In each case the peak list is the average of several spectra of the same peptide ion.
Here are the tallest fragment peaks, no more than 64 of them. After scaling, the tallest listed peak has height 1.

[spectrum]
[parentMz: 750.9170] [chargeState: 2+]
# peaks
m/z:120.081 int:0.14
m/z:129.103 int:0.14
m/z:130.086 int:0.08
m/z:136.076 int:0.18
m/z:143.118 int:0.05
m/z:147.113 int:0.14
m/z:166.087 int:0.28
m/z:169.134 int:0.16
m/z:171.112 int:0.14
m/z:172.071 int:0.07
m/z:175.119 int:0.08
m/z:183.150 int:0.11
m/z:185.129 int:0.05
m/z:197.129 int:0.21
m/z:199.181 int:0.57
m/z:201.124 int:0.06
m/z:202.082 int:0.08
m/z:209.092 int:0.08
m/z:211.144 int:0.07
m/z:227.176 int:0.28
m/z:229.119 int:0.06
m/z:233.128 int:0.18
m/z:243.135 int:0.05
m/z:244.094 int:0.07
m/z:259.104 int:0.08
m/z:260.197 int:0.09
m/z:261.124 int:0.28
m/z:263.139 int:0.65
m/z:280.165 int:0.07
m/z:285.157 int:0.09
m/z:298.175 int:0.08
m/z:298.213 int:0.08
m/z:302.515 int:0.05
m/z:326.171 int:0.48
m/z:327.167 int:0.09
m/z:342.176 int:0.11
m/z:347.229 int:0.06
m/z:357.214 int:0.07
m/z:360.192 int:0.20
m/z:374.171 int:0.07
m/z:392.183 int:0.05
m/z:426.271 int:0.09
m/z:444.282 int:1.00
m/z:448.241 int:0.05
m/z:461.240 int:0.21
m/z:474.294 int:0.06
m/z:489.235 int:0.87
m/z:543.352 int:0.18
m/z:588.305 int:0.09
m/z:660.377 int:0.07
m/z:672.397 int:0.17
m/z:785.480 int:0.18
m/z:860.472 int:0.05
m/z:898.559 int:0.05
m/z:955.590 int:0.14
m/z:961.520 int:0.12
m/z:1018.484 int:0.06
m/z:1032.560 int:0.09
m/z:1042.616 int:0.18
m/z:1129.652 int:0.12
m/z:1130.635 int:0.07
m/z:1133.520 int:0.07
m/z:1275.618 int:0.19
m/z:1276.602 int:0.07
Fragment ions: y(1) +K (147.113) | y(2) +L (260.197) | y(3) +S (347.229) | y(4) +P (444.282) | y(5) +V (543.352) | y(6) +E (672.397) | y(7) +I (785.480) | y(8) +L (898.559) | y(9) +G (955.590) | y(10) +S (1042.616) | y(11) +S (1129.652) | b(2) +IG (171.112) | b(3) +N (285.157) | y(1)-H2O (129.103) | y(1)-NH3 (130.086) | y(4)-H2O (426.271) | a(2) (143.118) | internal GNS (259.104) | internal PSL-H2O (280.165) | internal PSL (298.175) | internal EVP (326.171)
Call: IGNSSSGLIEVPSLK
Chance of being right: 0.99
Chemical formula: C65H113N17O23; Matched intensity: 36%

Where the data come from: The sample was prepared from Escherichia coli. Fragment ions were generated by HCD.